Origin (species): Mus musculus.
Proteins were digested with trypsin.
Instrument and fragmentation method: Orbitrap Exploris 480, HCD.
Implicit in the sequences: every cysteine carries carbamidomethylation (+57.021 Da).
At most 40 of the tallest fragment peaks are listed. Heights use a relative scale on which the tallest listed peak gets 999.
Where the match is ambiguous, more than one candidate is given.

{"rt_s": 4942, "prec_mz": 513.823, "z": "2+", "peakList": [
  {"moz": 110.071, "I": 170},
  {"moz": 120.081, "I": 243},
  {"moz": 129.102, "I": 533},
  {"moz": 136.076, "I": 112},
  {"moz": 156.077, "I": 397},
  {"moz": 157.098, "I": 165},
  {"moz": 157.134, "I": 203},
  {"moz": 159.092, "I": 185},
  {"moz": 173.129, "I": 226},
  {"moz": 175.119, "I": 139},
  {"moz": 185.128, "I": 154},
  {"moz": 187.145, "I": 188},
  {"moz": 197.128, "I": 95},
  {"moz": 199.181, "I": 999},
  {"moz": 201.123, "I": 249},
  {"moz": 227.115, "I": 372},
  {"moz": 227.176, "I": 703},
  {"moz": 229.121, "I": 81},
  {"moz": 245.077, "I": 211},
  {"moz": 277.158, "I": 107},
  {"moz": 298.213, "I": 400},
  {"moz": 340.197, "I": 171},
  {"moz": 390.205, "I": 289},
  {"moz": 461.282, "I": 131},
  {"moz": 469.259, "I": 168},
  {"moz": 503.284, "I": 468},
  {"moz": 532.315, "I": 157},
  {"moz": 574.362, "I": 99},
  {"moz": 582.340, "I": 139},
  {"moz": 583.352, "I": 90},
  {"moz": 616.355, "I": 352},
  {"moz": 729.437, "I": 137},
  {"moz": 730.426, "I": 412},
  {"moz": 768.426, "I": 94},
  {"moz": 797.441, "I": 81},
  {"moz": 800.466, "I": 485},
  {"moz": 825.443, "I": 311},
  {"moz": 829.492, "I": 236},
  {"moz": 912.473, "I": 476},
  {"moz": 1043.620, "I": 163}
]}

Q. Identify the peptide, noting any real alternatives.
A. LLALIYLAH (confidence 99%)

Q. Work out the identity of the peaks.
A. 110.071: imm(H) | 136.076: imm(Y) | 156.077: y1+ | 157.134: LA-CO internal | 185.128: LA internal | 199.181: a2+ | 227.115: y2+ | 227.176: b2+ | 298.213: b3+ | 340.197: y3+ | 729.437: y6+ | 800.466: y7+

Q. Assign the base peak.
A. Ion: a2+. m/z: 199.181. Corresponds to the first 2 residues (LL), charge 1+, minus CO.

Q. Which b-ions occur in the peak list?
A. b2 and b3.